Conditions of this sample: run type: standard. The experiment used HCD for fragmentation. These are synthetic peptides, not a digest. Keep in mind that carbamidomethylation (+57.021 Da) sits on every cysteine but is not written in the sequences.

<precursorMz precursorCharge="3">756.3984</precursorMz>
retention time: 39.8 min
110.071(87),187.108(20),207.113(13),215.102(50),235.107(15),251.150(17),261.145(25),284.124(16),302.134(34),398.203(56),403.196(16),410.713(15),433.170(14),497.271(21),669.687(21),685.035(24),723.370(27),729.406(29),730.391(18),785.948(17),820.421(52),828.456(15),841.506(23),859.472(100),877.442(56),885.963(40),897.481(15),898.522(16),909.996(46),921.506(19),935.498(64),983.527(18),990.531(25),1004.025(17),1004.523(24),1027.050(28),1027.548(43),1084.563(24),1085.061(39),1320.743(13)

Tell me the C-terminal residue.
E = glutamate.

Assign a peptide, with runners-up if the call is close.
VDSFTPFRKAQIGPPEVHLE [0.99]

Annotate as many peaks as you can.
110.071 → immonium H
187.108 → a2
207.113 → internal SF-CO
215.102 → b2
235.107 → internal SF
251.150 → internal HL
261.145 → y2
284.124 → b3-H2O
302.134 → b3
398.203 → y3
410.713 → y7++
497.271 → y4
685.035 → y18+++
723.370 → y6
820.421 → y7
859.472 → y15++
877.442 → y8
885.963 → b16++
909.996 → y16++
935.498 → b17++
983.527 → y17++
990.531 → y9
1004.025 → b18++
1004.523 → b18++ 13C
1027.050 → y18++
1027.548 → y18++ 13C
1084.563 → y19++
1085.061 → y19++ 13C